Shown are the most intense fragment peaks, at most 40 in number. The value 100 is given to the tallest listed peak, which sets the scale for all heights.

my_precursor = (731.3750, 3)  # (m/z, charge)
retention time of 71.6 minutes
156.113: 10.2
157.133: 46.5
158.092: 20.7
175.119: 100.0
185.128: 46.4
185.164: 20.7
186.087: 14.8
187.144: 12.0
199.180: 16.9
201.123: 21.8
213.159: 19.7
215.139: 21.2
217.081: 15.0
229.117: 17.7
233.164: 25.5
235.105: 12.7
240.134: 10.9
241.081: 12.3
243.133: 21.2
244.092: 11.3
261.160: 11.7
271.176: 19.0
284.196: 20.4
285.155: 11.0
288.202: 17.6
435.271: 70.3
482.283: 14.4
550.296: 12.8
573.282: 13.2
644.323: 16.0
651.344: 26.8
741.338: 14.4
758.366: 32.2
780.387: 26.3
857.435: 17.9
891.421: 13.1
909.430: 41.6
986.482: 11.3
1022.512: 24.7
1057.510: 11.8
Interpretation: KSDLEANVEALIQ(+0.98)ETDFLR
Conf.: 0.99
Modifications: deamidation on Q13; Molecular formula: C95H154N24O35; Calculated mass: 2191.1008 Da; Explained intensity: 82%; Bond coverage: 14 of 18; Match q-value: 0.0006; Order not shown by the fragments: K1-E5
Interpreted peaks: {"157.133": "internal-AL-CO", "158.092": "y1-NH3+", "175.119": "y1+", "185.128": "internal-AL", "186.087": "internal-AN", "201.123": "internal-DL-CO", "215.139": "internal-LE-CO", "217.081": "internal-TD", "229.117": "internal-DL", "233.164": "internal-FL-CO", "243.133": "internal-LE", "261.160": "internal-FL", "271.176": "y2-NH3+", "285.155": "internal-ANV", "288.202": "y2+", "435.271": "y3+", "550.296": "y4+", "573.282": "b5+", "644.323": "b6+", "651.344": "y5+", "741.338": "b7-NH3+", "758.366": "b7+", "780.387": "y6+", "857.435": "b8+", "891.421": "y7-H2O+", "909.430": "y7+", "986.482": "b9+", "1022.512": "y8+", "1057.510": "b10+"}

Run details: The protein sample was treated with trypsin for digestion. How were the ions fragmented? By HCD.